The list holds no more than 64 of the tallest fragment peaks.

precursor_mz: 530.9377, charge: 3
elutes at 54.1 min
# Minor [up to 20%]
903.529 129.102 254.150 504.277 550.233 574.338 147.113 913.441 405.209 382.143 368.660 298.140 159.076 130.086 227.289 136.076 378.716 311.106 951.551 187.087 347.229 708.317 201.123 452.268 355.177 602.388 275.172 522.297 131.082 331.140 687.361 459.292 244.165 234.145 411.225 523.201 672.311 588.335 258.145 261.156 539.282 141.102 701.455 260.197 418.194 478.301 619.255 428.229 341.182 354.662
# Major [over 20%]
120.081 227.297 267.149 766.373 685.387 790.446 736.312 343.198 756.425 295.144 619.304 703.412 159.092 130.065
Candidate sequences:
* M[Oxidation]YAPAWVAPEALQK, 0.99
Mods: oxidation on M1
Theoretical neutral mass: 1589.7912 Da
Mass error: +0.0 ppm
Matched intensity: 33%
Bond coverage: 10 of 13
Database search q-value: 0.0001
Organism: Homo sapiens
Precursor neutral mass: 1589.791 Da
Fragment ions:
147.113  y1
275.172  y2
459.292  y4
588.335  y5
685.387  y6
343.198  y6²⁺
756.425  y7
378.716  y7²⁺
311.106  b2
382.143  b3
550.233  b5
736.312  b6
129.102  y1-H2O
130.086  y1-NH3
258.145  y2-NH3
672.311  b6-CH4SO
708.317  a6
298.140  internal-APE
355.177  internal-PAW
411.225  internal-PEAL
428.229  internal-AWVA
539.282  internal-PEALQ
136.076  imm(Y)
159.092  imm(W)
Further peaks fit a co-eluting peptide: GTLSGWILSK (2+, m/z 531.30): b2 159.076, y2 234.145, y3 347.229, y6 703.412, y7 790.446, y8 903.529

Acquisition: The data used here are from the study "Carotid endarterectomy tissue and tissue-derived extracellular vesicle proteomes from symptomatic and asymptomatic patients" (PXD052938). The origin of the sample is Homo sapiens. enzyme=trypsin. Acquisition: HCD on Orbitrap Exploris 480.